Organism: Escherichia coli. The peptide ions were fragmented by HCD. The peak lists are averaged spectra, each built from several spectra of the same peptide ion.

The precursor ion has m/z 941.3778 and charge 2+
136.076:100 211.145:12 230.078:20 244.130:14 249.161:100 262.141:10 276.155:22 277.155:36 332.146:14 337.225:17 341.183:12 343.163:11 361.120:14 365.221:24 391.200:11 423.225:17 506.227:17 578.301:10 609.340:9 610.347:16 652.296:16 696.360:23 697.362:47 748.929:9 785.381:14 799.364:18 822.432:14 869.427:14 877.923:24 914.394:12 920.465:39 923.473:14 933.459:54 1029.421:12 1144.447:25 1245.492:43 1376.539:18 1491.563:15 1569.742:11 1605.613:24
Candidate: YLNDMTDDDFNDFKE, probability 0.99
Modified residues: none
Elemental formula: C81H112N18O32S
Calculated monoisotopic mass: 1880.7411 Da
Explained intensity: 57%
Cleavages seen: 11 of 14
Protein: Antitoxin YafN (yafN, Q47156)
Position in protein: 83-97
Matched peaks:
136.076 100 Y immonium
211.145 12 none
230.078 20 internal-ND
244.130 14 none
249.161 100 a2
262.141 10 none
276.155 22 y2
277.155 36 b2
332.146 14 none
337.225 17 none
341.183 12 none
343.163 11 internal-LND
361.120 14 internal-NDM
365.221 24 none
391.200 11 b3
423.225 17 y3
506.227 17 b4
578.301 10 none
609.340 9 none
610.347 16 none
652.296 16 y5
696.360 23 none
697.362 47 none
748.929 9 none
785.381 14 none
799.364 18 y6
822.432 14 none
869.427 14 none
877.923 24 none
914.394 12 y7
920.465 39 none
923.473 14 none
933.459 54 none
1029.421 12 y8
1144.447 25 y9
1245.492 43 y10
1376.539 18 y11
1491.563 15 y12
1569.742 11 none
1605.613 24 y13